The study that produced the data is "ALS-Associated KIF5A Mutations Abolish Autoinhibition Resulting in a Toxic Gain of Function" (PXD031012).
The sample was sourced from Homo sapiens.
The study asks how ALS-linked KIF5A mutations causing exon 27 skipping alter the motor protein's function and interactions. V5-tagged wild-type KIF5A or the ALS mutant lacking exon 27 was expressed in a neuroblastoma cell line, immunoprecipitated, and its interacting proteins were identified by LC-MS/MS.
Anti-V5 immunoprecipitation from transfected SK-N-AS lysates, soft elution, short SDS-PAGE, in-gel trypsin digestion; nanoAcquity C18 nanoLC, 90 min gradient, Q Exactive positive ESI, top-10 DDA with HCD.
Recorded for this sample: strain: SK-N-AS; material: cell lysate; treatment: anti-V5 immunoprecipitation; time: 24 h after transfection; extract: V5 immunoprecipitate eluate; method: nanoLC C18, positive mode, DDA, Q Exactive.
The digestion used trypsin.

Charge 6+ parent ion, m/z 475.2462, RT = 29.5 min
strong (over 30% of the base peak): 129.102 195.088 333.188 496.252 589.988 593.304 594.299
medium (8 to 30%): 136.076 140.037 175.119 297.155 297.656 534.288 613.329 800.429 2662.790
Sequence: GHSAQIAKPVRPGHYPASSPTNPYGTR, probability 0.90
PTMs: none | Chemical formula: C125H192N40O37 | Mass error: -1.3 ppm | Matched intensity: 79% | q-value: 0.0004 | Protein: Kinesin heavy chain isoform 5A (KIF5A, Q12840) | Protein positions: 913-939 | Organism: Homo sapiens | Residues whose order the peaks leave open: G1-H2, S3-I6, A7-Y15, P16-A17, S18-N22, G25-T26
Fragment assignments:
  175.119 y1 +R
  333.188 y3 +GT
  496.252 y4 +Y
  593.304 y5 +P
  297.155 y5++
  195.088 b2 +GH
  594.299 b6
  297.656 b6++
  800.429 b15++
  589.988 b17+++ +PA
  136.076 Y immonium